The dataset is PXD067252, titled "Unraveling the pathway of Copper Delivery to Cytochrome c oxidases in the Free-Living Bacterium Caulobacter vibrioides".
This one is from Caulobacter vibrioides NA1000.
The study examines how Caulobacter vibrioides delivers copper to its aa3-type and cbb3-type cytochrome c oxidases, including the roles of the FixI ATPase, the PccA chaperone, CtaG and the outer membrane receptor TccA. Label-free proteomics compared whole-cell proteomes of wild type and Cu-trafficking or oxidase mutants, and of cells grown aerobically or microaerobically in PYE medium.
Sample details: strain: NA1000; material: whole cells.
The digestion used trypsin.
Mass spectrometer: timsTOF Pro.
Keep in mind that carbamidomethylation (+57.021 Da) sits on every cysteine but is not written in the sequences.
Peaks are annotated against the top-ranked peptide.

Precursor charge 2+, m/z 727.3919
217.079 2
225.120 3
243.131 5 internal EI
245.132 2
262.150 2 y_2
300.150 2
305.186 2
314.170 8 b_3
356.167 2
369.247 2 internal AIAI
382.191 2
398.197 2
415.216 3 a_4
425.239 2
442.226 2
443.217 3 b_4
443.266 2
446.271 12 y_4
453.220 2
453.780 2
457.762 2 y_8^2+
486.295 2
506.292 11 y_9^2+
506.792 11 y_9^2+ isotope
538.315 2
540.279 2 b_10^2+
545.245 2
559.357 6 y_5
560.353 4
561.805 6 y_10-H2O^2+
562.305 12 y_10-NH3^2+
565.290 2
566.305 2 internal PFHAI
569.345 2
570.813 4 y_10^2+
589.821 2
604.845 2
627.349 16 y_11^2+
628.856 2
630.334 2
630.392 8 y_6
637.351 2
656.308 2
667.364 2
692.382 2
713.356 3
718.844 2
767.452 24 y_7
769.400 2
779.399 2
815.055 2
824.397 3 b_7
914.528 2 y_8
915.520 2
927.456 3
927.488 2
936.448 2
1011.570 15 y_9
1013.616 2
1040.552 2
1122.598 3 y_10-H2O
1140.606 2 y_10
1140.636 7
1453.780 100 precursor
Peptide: AEIEPFHAIAISR
Confidence in the match: 99%
Mods: none; Chemical formula: C66H104N18O19; Precursor error: -2.2 ppm; Explained intensity: 76%; Bonds covered: 10 of 12; Measured neutral mass: 1452.769 Da